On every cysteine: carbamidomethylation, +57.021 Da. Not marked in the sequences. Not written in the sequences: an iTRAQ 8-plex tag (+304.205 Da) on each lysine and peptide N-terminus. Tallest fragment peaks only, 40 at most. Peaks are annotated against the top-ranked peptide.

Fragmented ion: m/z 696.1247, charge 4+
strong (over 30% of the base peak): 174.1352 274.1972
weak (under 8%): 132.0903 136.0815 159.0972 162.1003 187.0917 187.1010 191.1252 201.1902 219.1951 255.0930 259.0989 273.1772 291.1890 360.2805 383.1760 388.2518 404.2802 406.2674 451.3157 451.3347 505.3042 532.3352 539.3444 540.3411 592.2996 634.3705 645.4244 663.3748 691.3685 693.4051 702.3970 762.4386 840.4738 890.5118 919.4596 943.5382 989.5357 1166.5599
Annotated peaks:
  451.3157 y(1)+
  840.4738 y(5)+
  406.2674 b(1)+
  634.3705 b(3)+
  762.4386 b(4)+
Interpretation: TVEQQVLESNPVLEAFGNAK (prob. 90%)
Formula: C109[13C]14H201N31[15N]2O39
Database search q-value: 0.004
Observed mass: 2780.470 Da

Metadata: The sample was taken from Arachis hypogaea. Sample conditions: run type: fraction series; material: shell; extract: high-pH reversed-phase peptide fraction; itraq channels: mixed treatment conditions. The protein sample was treated with trypsin for digestion. The mass spectrometer was TripleTOF 5600.